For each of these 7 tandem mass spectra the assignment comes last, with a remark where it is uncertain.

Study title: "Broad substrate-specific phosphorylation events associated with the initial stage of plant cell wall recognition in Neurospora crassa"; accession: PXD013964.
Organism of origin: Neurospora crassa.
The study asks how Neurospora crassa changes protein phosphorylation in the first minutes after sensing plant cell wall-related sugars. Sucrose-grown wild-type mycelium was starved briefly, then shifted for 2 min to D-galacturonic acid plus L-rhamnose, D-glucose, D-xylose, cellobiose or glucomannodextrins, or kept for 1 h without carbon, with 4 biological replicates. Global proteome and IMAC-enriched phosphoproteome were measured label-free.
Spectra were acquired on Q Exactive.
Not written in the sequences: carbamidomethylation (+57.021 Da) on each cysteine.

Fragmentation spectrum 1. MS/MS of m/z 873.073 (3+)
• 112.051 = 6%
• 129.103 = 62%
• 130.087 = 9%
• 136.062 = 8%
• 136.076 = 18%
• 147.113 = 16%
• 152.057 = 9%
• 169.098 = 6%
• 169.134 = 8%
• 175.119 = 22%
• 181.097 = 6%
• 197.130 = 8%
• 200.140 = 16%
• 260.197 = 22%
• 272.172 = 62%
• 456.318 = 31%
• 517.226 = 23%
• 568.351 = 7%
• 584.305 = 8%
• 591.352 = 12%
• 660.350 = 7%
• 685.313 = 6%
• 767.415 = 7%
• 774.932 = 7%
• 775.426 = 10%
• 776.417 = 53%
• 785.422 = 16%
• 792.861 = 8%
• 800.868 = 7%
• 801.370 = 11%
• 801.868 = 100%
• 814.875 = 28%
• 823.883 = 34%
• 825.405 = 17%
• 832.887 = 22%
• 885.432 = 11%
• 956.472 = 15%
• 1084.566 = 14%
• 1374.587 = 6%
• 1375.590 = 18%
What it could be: unknown

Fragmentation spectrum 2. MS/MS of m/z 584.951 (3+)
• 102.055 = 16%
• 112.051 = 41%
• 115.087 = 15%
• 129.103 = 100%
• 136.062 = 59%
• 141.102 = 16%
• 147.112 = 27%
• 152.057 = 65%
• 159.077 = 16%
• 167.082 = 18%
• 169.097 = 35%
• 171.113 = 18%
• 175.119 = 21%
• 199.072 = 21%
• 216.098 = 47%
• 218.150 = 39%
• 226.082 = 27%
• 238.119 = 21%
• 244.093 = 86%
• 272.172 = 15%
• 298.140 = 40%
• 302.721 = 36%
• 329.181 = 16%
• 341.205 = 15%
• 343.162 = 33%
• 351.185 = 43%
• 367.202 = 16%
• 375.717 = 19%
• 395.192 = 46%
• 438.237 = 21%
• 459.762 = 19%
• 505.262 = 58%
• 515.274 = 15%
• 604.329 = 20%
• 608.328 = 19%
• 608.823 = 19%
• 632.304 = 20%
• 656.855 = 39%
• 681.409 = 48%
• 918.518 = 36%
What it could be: no reliable match

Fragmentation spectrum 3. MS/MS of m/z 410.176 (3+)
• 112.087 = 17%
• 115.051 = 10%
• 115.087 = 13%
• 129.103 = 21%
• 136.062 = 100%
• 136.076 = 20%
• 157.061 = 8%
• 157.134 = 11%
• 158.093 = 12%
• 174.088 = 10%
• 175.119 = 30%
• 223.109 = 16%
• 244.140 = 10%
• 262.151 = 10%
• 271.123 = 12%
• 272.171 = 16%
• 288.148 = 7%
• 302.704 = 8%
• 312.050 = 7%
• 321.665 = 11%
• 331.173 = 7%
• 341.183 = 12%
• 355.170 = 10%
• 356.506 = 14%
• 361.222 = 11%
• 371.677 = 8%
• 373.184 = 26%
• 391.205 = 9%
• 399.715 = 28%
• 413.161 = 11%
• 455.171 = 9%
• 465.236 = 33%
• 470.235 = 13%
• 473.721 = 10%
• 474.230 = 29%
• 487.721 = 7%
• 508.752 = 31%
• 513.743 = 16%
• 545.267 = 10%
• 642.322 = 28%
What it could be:
1. NSMRPAT[Phospho]ESR | medium
2. NSMRPATES[Phospho]R | very low
These differ only in where the modification sits.
Peaks accounted for for the first candidate: 112.09 [imm R-NH3], 158.09 [y1-NH3], 174.09 [a2], 175.12 [y1], 244.14 [y2-H2O], 262.15 [y2], 288.15 [int. MR], 321.67 [y6-H3PO4++], 373.18 [y3-H2O], 391.21 [y3], 399.72 [y7-H3PO4++], 465.24 [y8-H3PO4++], 474.23 [y4-H3PO4], 508.75 [y9-H3PO4++], 545.27 [y5-H3PO4], 642.32 [y6-H3PO4]

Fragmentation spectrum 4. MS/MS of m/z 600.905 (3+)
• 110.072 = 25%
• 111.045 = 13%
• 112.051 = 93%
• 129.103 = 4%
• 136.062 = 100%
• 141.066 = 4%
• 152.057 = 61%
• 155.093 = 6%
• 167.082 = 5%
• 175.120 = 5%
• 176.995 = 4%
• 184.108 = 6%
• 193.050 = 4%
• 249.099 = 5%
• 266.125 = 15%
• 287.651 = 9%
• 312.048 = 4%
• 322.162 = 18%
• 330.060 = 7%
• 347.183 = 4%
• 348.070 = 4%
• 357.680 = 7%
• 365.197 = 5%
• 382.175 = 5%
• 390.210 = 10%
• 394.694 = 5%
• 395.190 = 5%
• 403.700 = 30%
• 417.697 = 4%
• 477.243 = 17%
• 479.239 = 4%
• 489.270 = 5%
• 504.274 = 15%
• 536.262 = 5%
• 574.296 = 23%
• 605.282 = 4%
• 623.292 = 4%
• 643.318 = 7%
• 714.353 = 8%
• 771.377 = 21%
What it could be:
1. HQVNGSAS[Phospho]AGAS[Phospho]PSGTGR | fairly high
2. HQVNGS[Phospho]ASAGAS[Phospho]PSGTGR | very low
These differ only in where the modification sits.
Peaks accounted for for the first candidate: 110.07 [imm H], 175.12 [y1], 249.10 [b2-NH3], 266.13 [b2], 287.65 [y6++], 322.16 [y7-H3PO4++], 347.18 [b3-H2O], 357.68 [y8-H3PO4++], 365.20 [b3], 382.18 [b8-H3PO4++], 390.21 [y4], 417.70 [b9-H3PO4++], 477.24 [y5], 479.24 [b4], 536.26 [b5], 574.30 [y6], 605.28 [b6-H2O], 623.29 [b6], 643.32 [y7-H3PO4], 714.35 [y8-H3PO4], 771.38 [y9-H3PO4]

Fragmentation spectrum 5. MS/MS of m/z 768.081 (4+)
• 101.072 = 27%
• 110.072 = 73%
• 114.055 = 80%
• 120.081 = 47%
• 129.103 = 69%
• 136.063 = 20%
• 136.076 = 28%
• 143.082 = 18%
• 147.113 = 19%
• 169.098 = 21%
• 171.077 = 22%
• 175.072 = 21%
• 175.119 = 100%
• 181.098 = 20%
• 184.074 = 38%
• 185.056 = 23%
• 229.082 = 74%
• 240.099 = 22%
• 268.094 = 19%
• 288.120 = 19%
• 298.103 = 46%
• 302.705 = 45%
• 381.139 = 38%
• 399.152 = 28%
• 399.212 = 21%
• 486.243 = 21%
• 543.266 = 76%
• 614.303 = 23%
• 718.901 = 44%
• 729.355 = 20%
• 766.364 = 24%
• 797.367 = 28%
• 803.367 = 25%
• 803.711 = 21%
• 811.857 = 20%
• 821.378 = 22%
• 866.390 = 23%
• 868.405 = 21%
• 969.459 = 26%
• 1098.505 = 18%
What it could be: no reliable match

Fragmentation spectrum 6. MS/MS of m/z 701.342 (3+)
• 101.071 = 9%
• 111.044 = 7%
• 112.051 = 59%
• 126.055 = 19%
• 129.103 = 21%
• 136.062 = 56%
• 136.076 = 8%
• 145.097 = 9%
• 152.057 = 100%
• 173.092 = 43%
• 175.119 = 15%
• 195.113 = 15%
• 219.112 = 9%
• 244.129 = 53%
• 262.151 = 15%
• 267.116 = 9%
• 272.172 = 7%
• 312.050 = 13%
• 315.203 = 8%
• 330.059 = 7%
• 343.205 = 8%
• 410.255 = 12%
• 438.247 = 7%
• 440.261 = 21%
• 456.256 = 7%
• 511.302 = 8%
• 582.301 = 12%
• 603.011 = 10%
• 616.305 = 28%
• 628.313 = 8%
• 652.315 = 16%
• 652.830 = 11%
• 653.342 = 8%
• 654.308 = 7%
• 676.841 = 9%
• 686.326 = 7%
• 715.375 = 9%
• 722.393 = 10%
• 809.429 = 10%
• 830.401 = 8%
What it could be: none found

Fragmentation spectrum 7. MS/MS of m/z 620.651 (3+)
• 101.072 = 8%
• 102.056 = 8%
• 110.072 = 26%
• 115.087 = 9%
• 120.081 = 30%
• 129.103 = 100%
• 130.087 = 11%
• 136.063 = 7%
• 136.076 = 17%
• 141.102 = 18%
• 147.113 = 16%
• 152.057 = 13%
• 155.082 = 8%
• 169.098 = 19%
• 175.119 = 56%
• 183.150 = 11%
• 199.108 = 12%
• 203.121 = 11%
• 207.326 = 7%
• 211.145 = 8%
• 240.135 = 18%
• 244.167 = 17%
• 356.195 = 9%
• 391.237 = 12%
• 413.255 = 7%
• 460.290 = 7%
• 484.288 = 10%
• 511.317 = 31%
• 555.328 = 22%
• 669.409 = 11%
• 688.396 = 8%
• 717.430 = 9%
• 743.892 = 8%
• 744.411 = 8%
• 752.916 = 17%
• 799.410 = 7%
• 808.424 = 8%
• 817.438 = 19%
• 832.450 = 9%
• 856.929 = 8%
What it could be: no peptide assigned